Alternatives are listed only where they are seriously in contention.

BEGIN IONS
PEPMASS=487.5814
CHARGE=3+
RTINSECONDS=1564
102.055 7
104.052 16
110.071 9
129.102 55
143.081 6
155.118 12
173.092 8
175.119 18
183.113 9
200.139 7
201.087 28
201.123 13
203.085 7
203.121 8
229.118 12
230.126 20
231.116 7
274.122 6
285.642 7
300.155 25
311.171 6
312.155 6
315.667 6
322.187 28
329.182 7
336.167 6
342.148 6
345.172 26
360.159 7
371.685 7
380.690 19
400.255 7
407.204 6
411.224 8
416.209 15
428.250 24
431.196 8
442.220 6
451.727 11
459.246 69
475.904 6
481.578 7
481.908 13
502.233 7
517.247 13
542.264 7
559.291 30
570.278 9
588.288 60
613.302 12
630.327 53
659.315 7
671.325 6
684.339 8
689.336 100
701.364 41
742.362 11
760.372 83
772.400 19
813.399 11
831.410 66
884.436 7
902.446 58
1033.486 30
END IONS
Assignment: KAEVMAAATEHFR
Chance of being right: 0.99
Formula: C63H101N19O19S; Calculated monoisotopic mass: 1459.7242 Da; Error: -1.2 ppm; Cleavages seen: 11 of 12; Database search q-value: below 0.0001; Order not fixed by the main ion series: K1-A2
Assigned peaks: 175.119 (y1), 322.187 (y2), 459.246 (y3), 230.126 (y3++), 588.288 (y4), 689.336 (y5), 345.172 (y5++), 760.372 (y6), 380.690 (y6++), 831.410 (y7), 416.209 (y7++), 902.446 (y8), 451.727 (y8++), 1033.486 (y9), 517.247 (y9++), 200.139 (b2), 329.182 (b3), 428.250 (b4), 559.291 (b5), 630.327 (b6), 315.667 (b6++), 701.364 (b7), 772.400 (b8), 570.278 (b11++), 442.220 (y3-NH3), 285.642 (y4-H2O++), 671.325 (y5-H2O), 336.167 (y5-H2O++), 742.362 (y6-H2O), 371.685 (y6-H2O++), 813.399 (y7-H2O), 407.204 (y7-H2O++), 884.436 (y8-H2O), 183.113 (b2-NH3), 311.171 (b3-H2O), 312.155 (b3-NH3), 411.224 (b4-NH3), 542.264 (b5-NH3), 613.302 (b6-NH3), 684.339 (b7-NH3), 400.255 (a4), 481.578 (precursor-H2O+++), 481.908 (precursor-NH3+++), 143.081 (int AA), 173.092 (int AT), 201.087 (int AE), 201.123 (int EV-CO), 203.085 (int MA), 203.121 (int VM-CO), 229.118 (int EV), 231.116 (int VM), 274.122 (int MAA), 300.155 (int AEV), 342.148 (int EVM-H2O), 360.159 (int EVM), 431.196 (int AEVM), 102.055 (E immonium), 104.052 (M immonium), 110.071 (H immonium)

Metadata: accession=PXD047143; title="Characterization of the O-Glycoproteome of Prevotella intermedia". In terms of species, the sample is from Prevotella intermedia ATCC 25611 = DSM 20706. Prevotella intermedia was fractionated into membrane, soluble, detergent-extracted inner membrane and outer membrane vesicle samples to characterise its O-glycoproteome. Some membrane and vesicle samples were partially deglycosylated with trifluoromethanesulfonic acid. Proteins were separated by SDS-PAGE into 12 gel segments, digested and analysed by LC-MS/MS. Recorded for this sample: strain: ATCC 25611. The proteins had been digested by trypsin. Mass spectrometer used: Orbitrap Fusion Lumos.